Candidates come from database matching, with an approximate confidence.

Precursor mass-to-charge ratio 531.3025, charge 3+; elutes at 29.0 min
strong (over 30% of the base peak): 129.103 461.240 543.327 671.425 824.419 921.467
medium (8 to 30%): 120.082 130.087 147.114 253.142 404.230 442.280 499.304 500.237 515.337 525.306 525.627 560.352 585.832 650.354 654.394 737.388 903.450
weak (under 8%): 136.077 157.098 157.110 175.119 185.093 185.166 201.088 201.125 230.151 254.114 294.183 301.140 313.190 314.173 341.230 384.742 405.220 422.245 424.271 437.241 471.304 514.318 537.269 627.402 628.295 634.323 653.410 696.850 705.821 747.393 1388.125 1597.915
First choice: RALTTKPSSLDQFK (99%)
Mods: none | Molecular formula: C70H118N20O22 | Theoretical neutral mass: 1590.8730 Da | Precursor error: +8.0 ppm | Cleavages seen: 11 of 13 | From protein: Engulfment and cell motility protein 1 (ELMO1, Q92556) | Position in protein: 490-503 | Species: Homo sapiens | Neutral mass: 1590.886 Da | Residues the ladder does not order: R1-L3
Matched peaks:
imm F	120.082
y1-H2O+	129.103
y1-NH3+	130.087
y1+	147.114
int(PS-CO)	157.098
int(PS)	185.093
int(SL)	201.125
int(TK)	230.151
y2+	294.183
int(KPS)	313.190
b3+	341.230
b7++	384.742
y3-H2O+	404.230
y3-NH3+	405.220
y3+	422.245
b4-H2O+	424.271
b4+	442.280
y8++	461.240
int(PSSLD)	500.237
parent-NH3+++	525.627
y4+	537.269
b5+	543.327
b11++	585.832
int(PSSLDQ)	628.295
y5+	650.354
b6-H2O+	653.410
b6-NH3+	654.394
b6+	671.425
y6+	737.388
y7+	824.419
y8+	921.467

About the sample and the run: Sample from Homo sapiens. Fragment ions were generated by HCD.